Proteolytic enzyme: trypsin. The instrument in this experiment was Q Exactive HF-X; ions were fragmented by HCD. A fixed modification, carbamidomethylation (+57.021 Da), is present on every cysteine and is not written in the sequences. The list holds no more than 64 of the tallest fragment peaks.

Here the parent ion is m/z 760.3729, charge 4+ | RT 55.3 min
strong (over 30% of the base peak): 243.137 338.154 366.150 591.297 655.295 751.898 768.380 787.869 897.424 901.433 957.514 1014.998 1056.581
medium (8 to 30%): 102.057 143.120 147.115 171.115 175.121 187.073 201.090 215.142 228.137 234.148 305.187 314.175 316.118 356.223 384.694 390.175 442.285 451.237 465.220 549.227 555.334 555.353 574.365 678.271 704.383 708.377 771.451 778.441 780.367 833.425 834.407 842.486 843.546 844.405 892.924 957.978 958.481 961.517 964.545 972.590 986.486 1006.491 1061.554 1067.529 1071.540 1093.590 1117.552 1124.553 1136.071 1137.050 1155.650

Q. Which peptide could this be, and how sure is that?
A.
- IEIAQEADHVHTDDINLGGLELGM[Oxidation]FER (confidence 90%)

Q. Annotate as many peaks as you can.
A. y5 655.295, b16^2+ 901.433, b19^2+ 1014.998, y6 768.380, b2 243.137, y7 897.424, y5-CH4SO 591.297, b14^2+ 787.869, int. LGM[Oxidation]F 465.220, b17^2+ M+1 958.481, a2 215.142, y6-CH4SO 704.383, y7-CH4SO 833.425, y1 175.121, Imm-E 102.057, b15^2+ 844.405, y3 451.237, b17^2+ 957.978, b19-NH3^2+ 1006.491, y10 1124.553, b21^2+ 1136.071, b18^2+ 986.486, int. EAD 316.118, int. LG 171.115, int. LG-CO 143.120, int. IN 228.137, b3 356.223, b16-NH3^2+ 892.924, b20^2+ 1071.540, int. AD 187.073, y9 1067.529, y6^2+ 384.694
Apparently also in the isolation window: AELIESVATSTGLTK, charge 2, m/z 760.42; its peaks: y1 147.115, b2 201.090, b3 314.175, y8 778.441, y10 964.545, y11 1093.590